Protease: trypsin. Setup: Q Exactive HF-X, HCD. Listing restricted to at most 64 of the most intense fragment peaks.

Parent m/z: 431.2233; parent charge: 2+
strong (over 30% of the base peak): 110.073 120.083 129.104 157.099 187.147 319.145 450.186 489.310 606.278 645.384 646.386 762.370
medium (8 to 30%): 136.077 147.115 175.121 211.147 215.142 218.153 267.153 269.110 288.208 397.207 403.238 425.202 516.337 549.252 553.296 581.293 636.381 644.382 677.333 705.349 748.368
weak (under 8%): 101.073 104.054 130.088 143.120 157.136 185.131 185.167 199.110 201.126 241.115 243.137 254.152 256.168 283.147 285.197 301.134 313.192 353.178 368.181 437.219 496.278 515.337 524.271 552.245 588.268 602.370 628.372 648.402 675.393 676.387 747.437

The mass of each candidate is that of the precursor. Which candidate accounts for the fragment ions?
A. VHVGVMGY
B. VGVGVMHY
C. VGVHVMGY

VGVGVMHY (B).

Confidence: very high
Peak identities:
319.15: y2
450.19: y3
549.25: y4
606.28: y5
705.35: y6
353.18: y6++
762.37: y7
157.10: b2
256.17: b3
313.19: b4
301.13: y2-H2O
129.10: a2
285.20: a4
368.18: internal VMH
425.20: internal GVMH
104.05: Imm-M
110.07: Imm-H
136.08: Imm-Y